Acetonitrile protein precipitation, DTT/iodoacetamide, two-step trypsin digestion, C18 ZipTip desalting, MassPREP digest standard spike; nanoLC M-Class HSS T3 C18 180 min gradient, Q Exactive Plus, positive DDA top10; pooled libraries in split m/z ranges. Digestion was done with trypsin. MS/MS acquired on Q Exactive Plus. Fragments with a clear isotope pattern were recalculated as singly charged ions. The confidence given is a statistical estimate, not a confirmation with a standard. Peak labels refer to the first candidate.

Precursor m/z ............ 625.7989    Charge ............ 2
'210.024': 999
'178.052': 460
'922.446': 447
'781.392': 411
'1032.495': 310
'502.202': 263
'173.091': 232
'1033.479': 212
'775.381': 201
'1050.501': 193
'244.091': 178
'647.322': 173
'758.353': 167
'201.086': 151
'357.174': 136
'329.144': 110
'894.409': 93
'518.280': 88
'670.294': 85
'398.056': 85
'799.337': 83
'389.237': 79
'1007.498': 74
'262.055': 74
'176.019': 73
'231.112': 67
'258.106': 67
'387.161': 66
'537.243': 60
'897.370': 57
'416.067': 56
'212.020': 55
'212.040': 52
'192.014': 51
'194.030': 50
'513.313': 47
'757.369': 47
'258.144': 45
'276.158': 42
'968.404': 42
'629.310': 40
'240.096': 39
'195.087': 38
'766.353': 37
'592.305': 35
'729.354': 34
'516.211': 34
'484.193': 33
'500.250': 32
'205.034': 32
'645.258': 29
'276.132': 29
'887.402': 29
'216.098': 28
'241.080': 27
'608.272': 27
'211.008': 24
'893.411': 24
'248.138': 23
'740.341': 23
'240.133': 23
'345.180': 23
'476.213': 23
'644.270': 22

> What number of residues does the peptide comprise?
Residues: 10.

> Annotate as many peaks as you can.
389.24 y3+ | 518.28 y4+ | 647.32 y5+ | 775.38 y6+ | 922.45 y7+ | 1050.50 y8+ | 201.09 b2+ | 329.14 b3+ | 476.21 b4+ | 258.14 y2-H2O+ | 629.31 y5-H2O+ | 757.37 y6-H2O+ | 758.35 y6-NH3+ | 1032.50 y8-H2O+ | 1033.48 y8-NH3+ | 173.09 a2+

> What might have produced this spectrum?
AEQFQEELEK (99%)

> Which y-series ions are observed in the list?
y3, y4, y5, y6, y7 and y8.

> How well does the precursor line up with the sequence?
The error is +0.5 ppm relative to the theoretical m/z of 625.7986.

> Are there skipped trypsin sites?
None.